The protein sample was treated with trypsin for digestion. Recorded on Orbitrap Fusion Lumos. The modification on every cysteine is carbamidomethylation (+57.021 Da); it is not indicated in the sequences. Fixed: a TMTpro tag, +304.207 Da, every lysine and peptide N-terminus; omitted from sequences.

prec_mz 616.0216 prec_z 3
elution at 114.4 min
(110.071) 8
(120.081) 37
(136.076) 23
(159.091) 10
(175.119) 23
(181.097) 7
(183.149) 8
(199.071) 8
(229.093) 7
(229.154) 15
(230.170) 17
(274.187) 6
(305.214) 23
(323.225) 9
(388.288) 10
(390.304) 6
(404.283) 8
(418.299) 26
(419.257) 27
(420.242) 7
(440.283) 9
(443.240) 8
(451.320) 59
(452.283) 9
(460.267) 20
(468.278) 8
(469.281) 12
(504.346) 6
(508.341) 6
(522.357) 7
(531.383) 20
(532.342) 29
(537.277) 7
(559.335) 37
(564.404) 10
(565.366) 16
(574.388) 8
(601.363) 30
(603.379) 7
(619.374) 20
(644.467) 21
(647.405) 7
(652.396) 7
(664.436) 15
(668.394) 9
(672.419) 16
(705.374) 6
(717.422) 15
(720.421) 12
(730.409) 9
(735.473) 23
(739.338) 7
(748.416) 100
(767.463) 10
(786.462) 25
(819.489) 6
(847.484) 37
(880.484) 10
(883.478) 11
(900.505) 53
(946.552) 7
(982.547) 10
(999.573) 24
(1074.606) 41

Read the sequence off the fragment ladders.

Precursor record: m/z 616.0216 | charge 3+ | neutral mass 1845.043 Da.

For the y series, read from the C-terminus and start from water plus a proton (19.018):
y1 175.119: +156.101 = R
y2 274.187: +99.068 = V
y3 460.267: +186.080 = W
y4 559.335: +99.068 = V
y5 672.419: +113.084 = L/I
y6 786.462: +114.043 = N
y7 900.505: +114.043 = N
y8 999.573: +99.068 = V
Last y ion to MH+: 846.48 = a gap (residues unknown)

b series, read from the N-terminus, starting from a proton (1.007):
b1 419.257: +418.250 = N with the terminal +304.21
b2 532.342: +113.085 = L/I
b3 619.374: +87.032 = S
b4 748.416: +129.042 = E
b5 847.484: +99.068 = V
b6 946.552: +99.068 = V

With a calculated mass of 1845.043 Da, NLSEVVNNIVWVR is the matched peptide. Note that the steps do not separate L from I.

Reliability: 99%
Peaks accounted for: 175.119 is y1, 274.187 is y2, 460.267 is y3, 559.335 is y4, 672.419 is y5, 786.462 is y6, 900.505 is y7, 999.573 is y8, 419.257 is b1, 532.342 is b2, 619.374 is b3, 748.416 is b4, 847.484 is b5, 946.552 is b6, 443.240 is y3-NH3, 883.478 is y7-NH3, 982.547 is y8-NH3, 601.363 is b3-H2O, 730.409 is b4-H2O, 504.346 is a2, 720.421 is a4, 819.489 is a5, 229.093 is internal NN, 159.091 is imm(W), 305.214 is cleaved tag